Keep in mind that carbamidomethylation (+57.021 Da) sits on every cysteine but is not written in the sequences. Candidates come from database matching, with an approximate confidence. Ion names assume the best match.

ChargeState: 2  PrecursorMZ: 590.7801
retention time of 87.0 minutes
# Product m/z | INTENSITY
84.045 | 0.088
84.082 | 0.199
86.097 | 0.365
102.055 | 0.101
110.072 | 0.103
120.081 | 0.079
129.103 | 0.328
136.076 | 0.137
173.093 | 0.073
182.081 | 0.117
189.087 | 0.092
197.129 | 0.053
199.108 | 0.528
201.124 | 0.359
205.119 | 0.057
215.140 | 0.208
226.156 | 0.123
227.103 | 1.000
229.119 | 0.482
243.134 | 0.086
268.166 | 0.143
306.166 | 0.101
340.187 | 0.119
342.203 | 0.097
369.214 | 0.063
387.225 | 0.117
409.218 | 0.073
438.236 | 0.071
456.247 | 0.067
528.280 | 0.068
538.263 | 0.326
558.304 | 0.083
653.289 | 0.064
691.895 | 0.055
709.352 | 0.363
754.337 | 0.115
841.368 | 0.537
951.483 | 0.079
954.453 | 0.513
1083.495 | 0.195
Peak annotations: 84.045: immonium E-H2O | 86.097: immonium L/I | 102.055: immonium E | 136.076: immonium Y | 182.081: y1+ | 189.087: internal ST | 199.108: a2+ | 201.124: internal IS | 215.140: internal EI-CO | 227.103: b2+ | 243.134: internal EI | 340.187: b3+ | 409.218: y3+ | 538.263: y4+ | 653.289: y5+ | 754.337: y6+ | 841.368: y7+ | 954.453: y8+ | 1083.495: y9+
Leading candidate: PEISTDERAY (0.99)
Chemical formula: C50H77N13O20 | Source protein: Protein transport protein Sec24D (SEC24D, O94855) | Protein's organism: Homo sapiens | Precursor neutral mass: 1179.546 Da

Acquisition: Sample: Homo sapiens. Sample conditions: material: glioblastoma cell line cells. Fragmentation was carried out by HCD.